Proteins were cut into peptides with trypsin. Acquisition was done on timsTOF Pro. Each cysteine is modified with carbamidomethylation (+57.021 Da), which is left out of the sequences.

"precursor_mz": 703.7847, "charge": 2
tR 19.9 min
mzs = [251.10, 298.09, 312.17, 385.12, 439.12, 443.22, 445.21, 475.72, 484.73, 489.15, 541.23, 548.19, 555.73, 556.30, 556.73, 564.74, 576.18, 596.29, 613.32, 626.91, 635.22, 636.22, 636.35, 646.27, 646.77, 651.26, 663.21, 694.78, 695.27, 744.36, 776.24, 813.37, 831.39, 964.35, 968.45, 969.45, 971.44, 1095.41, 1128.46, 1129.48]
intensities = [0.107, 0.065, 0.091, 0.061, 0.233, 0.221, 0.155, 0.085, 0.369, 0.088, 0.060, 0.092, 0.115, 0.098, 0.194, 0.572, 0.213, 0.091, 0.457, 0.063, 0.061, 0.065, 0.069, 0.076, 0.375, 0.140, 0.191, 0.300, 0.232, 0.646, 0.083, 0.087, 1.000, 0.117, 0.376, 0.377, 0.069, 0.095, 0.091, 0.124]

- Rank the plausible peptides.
  * DYCHSMGIMHR (99%)

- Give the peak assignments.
  312.17 y2+ | 443.22 y3+ | 556.30 y4+ | 613.32 y5+ | 744.36 y6+ | 831.39 y7+ | 968.45 y8+ | 484.73 y8++ | 1128.46 y9+ | 564.74 y9++ | 646.27 y10++ | 439.12 b3+ | 576.18 b4+ | 663.21 b5+ | 964.35 b8+ | 1095.41 b9+ | 548.19 b9++ | 596.29 y5-NH3+ | 813.37 y7-H2O+ | 475.72 y8-H2O++ | 555.73 y9-H2O++ | 776.24 b6-H2O+ | 251.10 a2+ | 635.22 a5+ | 694.78 p-H2O++ | 695.27 p-NH3++ | 298.09 internal CH | 385.12 internal CHS | 969.45 y8+ iso1

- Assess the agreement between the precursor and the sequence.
  The error is -10.0 ppm, given a calculated m/z of 703.7917.

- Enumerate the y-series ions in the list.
  y2, y3, y4, y5, y6, y7, y8, y9 and y10.

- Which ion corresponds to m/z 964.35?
  The ion observed at m/z 964.35 is b8+. It represents the first 8 residues (DYCHSMGI), charge 1+.